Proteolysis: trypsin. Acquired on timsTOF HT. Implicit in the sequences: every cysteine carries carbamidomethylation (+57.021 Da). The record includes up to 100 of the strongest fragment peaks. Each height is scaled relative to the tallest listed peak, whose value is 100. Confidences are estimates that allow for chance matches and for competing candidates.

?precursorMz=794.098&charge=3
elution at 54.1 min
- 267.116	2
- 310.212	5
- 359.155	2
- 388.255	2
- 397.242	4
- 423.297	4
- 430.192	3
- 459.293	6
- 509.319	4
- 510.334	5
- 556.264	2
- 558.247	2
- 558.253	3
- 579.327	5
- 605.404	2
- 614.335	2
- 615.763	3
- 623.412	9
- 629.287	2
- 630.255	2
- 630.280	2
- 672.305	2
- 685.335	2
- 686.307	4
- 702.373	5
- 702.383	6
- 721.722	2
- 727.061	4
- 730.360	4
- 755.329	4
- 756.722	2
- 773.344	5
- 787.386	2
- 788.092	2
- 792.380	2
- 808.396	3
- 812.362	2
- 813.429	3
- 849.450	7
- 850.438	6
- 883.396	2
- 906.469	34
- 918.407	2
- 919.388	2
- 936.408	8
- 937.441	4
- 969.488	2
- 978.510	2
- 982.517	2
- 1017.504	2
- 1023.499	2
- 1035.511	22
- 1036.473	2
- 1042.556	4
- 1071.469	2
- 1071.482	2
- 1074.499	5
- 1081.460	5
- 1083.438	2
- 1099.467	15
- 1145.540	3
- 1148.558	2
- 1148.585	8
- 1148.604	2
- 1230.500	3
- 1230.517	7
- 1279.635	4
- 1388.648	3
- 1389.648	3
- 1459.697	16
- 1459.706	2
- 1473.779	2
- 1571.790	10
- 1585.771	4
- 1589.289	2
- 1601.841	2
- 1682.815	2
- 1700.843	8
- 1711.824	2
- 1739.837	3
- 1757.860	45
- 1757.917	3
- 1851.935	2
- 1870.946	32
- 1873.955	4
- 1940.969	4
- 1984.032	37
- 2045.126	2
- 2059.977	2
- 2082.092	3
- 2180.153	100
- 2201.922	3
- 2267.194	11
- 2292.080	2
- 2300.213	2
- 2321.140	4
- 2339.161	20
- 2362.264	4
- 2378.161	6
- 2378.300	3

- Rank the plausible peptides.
  1) LSPVLLGQIAATAAHQ(+0.98)NDGAYIR (confidence 0.95)

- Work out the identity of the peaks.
  579.33 = y5, 808.40 = y7, 937.44 = y8, 1074.50 = y9, 1145.54 = y10, 1388.65 = y13, 1459.70 = y14, 1700.84 = y16, 1757.86 = y17, 1870.95 = y18, 1984.03 = y19, 2180.15 = y21, 2267.19 = y22, 397.24 = b4, 510.33 = b5, 623.41 = b6, 1682.82 = y16-H2O, 1739.84 = y17-H2O, 605.40 = b6-H2O, 788.09 = precursor-H2O+++, 310.21 = PVL internal, 423.30 = PVLL internal, 1389.65 = y13 iso1

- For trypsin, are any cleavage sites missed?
  Missed cleavages: none.

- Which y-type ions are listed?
  y5, y7, y8, y9, y10, y13, y14, y16, y17, y18, y19, y21 and y22.

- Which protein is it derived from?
  Pyridoxal phosphate-dependent aminotransferase (D1631_15985, A0A3M7TJX6), residues 268 to 290 (other genes whose proteins hold it: 1).